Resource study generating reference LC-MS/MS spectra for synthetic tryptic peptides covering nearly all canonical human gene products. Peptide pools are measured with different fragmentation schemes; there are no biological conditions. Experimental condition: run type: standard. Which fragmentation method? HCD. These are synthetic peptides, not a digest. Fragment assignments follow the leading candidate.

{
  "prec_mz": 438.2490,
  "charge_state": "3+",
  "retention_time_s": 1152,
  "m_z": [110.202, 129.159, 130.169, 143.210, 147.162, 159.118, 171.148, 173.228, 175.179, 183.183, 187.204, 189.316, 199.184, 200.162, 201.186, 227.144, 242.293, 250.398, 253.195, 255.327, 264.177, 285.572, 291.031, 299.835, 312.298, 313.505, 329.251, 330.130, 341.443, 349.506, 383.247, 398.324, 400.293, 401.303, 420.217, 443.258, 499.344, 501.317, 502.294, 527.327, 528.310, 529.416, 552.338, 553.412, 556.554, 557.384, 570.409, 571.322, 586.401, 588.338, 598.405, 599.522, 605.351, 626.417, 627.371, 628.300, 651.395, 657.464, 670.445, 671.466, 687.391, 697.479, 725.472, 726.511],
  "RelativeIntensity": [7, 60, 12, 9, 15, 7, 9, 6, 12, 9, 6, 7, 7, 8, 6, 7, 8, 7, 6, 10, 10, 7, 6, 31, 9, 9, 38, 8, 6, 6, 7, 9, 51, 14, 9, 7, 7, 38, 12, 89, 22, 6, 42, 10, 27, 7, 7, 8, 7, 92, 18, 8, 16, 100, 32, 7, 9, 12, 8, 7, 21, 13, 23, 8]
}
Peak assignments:
ion	m/z
y7	687.39
Best hit: LRQEVVSTAGPR (confidence 0.60)